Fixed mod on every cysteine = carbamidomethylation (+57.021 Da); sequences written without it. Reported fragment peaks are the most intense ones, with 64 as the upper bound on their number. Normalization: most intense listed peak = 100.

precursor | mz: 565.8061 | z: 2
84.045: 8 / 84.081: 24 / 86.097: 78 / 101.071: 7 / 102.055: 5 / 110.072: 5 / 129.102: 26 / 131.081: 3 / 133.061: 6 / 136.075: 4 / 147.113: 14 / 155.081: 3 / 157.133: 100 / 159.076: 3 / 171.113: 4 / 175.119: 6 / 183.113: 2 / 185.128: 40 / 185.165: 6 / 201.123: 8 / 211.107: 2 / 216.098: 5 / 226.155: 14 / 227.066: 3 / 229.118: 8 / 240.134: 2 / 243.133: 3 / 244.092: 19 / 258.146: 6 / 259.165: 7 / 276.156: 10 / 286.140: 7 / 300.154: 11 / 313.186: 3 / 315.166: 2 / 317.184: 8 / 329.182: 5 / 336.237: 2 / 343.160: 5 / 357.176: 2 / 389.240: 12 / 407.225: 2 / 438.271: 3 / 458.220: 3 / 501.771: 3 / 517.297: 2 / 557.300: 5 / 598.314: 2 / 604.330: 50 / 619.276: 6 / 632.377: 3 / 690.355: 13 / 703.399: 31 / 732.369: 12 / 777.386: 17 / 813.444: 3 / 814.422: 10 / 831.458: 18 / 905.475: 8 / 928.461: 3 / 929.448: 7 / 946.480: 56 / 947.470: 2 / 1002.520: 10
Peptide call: ALDQVSQLEK (99%)
Formula: C48H83N13O18
Calculated mass: 1129.5979 Da
Bonds covered: 8 of 9
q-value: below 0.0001
Precursor neutral mass: 1129.598 Da
Stretches of unproven order: A1-L2
Identified fragments: 157.133 -> a2 | 86.097 -> imm. L/I | 946.480 -> y8 | 604.330 -> y5 | 185.128 -> b2 | 703.399 -> y6 | 129.102 -> y1-H2O | 84.081 -> imm. K-NH3 | 244.092 -> int. DQ | 831.458 -> y7 | 147.113 -> y1 | 389.240 -> y3 | 300.154 -> b3 | 814.422 -> y7-NH3 | 276.156 -> y2 | 229.118 -> int. LD | 84.045 -> imm. E-H2O | 201.123 -> int. LD-CO | 929.448 -> y8-NH3 | 101.071 -> imm. Q | 258.146 -> y2-H2O | 216.098 -> int. SQ | 102.055 -> imm. E | 557.300 -> precursor-NH3++ | 329.182 -> int. SQL | 343.160 -> int. DQV | 243.133 -> int. LE | 813.444 -> y7-H2O | 357.176 -> int. LDQ | 315.166 -> int. QVS | 407.225 -> y7-H2O++ | 517.297 -> y4

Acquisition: The sample under study is from Sordaria macrospora. Proteogenomics study refining the genome annotation of the model fungus Sordaria macrospora by combining database searches, six-frame translation and de novo peptide sequencing. Wild-type mycelium was grown in different media (BMM, CM, SWG) and for different times (2 to 7 days) to cover developmental and physiological states, including detection of A-to-I RNA editing events. Conditions of this sample: strain: R19027 (wild type); genotype: wild type; genome: PRJNA391581; material: mycelium; time: 7 days; medium: BMM liquid medium; method: trypsin digestion, pH 8. The digesting enzyme was trypsin.